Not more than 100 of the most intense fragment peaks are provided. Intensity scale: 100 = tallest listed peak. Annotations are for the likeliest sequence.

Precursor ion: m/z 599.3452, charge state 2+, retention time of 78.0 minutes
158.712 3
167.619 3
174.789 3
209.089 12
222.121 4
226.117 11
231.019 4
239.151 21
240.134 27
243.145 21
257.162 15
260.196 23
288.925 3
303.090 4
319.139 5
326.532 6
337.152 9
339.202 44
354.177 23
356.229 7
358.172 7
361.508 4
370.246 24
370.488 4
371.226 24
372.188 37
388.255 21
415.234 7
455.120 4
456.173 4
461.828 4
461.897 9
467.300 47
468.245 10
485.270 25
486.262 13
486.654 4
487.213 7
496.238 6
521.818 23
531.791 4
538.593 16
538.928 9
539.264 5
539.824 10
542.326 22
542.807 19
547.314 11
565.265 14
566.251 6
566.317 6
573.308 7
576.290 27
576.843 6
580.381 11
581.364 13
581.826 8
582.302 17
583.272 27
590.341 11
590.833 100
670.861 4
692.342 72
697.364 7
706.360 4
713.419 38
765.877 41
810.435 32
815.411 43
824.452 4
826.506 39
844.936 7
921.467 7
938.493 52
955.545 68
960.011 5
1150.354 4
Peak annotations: y2 +KL (260.196), y3 +Q (388.255), y6 +DPI (713.419), y7 +L (826.506), y8 +E (955.545), y9++ +K (542.326), b2 +NK (243.145), b3 +E (372.188), b4 +L (485.270), b7 +DPI (810.435), b8 +Q (938.493), y3-H2O (370.246), y3-NH3 (371.226), y5-NH3 (581.364), b2-NH3 (226.117), b3-H2O (354.177), b4-NH3 (468.245), b5-NH3 (583.272), b8-NH3 (921.467), parent-H2O++ (590.341), parent-NH3++ (590.833), QK internal (257.162), PIQ internal (339.202), PIQK internal (467.300)
Interpretation: NKELDPIQKL - 0.99
Modified residues: none | Share of listed intensity explained: 56% | Cleavages seen: 6 of 9 | Organism: Homo sapiens | Measured neutral mass: 1196.676 Da | Order not fixed by the main ion series: D5-I7, K9-L10

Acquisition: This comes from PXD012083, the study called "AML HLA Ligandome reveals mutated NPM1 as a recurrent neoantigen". The sample was taken from Homo sapiens. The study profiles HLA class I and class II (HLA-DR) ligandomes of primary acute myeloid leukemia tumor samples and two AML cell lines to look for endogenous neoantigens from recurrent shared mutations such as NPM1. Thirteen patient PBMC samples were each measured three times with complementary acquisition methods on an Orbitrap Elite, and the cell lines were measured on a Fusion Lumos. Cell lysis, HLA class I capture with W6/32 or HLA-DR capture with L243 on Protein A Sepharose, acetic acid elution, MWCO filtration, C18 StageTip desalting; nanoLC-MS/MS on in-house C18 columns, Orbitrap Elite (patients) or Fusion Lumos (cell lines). The sample: material: peripheral blood mononuclear cells; clinical group: acute myeloid leukemia; extract: HLA-bound peptides (immunoprecipitation). The samples were not digested with a protease. The experiment used CID for fragmentation.